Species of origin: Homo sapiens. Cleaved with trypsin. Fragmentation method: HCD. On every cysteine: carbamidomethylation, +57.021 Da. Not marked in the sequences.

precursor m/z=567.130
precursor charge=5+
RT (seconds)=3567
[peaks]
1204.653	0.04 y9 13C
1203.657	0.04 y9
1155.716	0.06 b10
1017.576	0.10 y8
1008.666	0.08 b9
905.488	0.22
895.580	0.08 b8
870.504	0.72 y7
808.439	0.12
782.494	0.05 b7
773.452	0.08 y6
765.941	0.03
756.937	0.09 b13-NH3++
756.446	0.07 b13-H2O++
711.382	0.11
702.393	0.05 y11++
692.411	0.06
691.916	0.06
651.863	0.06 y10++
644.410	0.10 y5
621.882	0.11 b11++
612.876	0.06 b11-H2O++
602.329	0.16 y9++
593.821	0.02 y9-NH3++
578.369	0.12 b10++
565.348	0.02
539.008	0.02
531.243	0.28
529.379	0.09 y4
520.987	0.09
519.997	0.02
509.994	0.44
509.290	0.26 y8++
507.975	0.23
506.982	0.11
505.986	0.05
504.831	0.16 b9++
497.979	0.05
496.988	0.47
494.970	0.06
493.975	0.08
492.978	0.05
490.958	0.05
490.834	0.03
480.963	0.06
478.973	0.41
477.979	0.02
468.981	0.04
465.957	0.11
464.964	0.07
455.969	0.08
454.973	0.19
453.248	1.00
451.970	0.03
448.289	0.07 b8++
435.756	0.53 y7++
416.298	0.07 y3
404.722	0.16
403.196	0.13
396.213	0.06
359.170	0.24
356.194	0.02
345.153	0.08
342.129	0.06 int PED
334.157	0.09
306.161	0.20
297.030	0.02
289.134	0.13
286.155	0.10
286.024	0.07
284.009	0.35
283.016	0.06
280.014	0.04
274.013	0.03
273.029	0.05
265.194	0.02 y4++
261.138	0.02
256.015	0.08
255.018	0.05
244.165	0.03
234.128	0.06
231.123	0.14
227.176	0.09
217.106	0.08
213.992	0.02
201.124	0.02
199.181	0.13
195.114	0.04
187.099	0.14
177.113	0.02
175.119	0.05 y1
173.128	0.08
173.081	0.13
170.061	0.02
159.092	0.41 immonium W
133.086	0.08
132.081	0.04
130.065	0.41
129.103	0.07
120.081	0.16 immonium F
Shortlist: {"VKGRVIEILFSWTVWFPEDIKIR": 0.90}
Explained intensity: 32%
From protein: ADP-ribosylation factor-binding protein GGA2 (GGA2, Q9UJY4)
Species: Homo sapiens
Order taken from the database: V1-E7, K21-I22